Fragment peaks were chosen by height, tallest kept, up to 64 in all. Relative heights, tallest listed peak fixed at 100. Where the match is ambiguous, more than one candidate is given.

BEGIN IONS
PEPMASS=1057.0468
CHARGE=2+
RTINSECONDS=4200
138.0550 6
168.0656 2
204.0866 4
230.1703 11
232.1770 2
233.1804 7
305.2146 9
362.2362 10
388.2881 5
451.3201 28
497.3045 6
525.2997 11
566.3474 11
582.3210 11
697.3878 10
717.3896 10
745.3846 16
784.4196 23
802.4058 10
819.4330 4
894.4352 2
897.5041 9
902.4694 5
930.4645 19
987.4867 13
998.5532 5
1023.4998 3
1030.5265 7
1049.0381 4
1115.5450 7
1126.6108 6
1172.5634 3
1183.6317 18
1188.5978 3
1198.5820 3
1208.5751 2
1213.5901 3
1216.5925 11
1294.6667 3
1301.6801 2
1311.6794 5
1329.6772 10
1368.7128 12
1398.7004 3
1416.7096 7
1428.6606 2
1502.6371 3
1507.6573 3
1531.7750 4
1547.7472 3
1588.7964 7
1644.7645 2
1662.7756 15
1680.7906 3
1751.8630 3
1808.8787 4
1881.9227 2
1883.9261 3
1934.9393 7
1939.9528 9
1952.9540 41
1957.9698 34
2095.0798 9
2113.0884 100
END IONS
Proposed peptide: (tmtpro)-GYGYGQGAGTLSMDK(tmtpro) (99%)
Modifications: a TMTpro tag on the N-terminus and a TMTpro tag on K15; Monoisotopic mass: 2112.0807 Da; Explained intensity: 70%; Bonds covered: 13 of 14; From protein: Cysteine and glycine-rich protein 1 (Csrp1, P47875); Protein positions: 70-84; Measured neutral mass: 2112.079 Da; Stretches of unproven order: A8-G9
Interpreted peaks:
305.2146 → tag ion
362.2362 → b1
451.3201 → y1
497.3045 → a2
525.2997 → b2
566.3474 → y2
582.3210 → b3
697.3878 → y3
717.3896 → a4
745.3846 → b4
784.4196 → y4
802.4058 → b5
897.5041 → y5
902.4694 → a6
930.4645 → b6
987.4867 → b7
998.5532 → y6
1115.5450 → b9
1126.6108 → y8
1183.6317 → y9
1188.5978 → a10
1198.5820 → b10-H2O
1216.5925 → b10
1294.6667 → y10-NH3
1301.6801 → a11
1311.6794 → y10
1329.6772 → b11
1368.7128 → y11
1398.7004 → b12-H2O
1416.7096 → b12
1531.7750 → y12
1547.7472 → b13
1588.7964 → y13
1644.7645 → b14-H2O
1662.7756 → b14
1751.8630 → y14
2113.0884 → precursor

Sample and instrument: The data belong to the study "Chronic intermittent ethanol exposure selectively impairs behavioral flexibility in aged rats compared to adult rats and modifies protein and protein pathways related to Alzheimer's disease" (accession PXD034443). Species: Rattus norvegicus. The sample: material: hippocampus; time: young adult (8 weeks old at start); tmt mix: ethanol gavage and water gavage rats; fraction: 4. Digestion of the proteins employed trypsin. MS used: Q Exactive HF.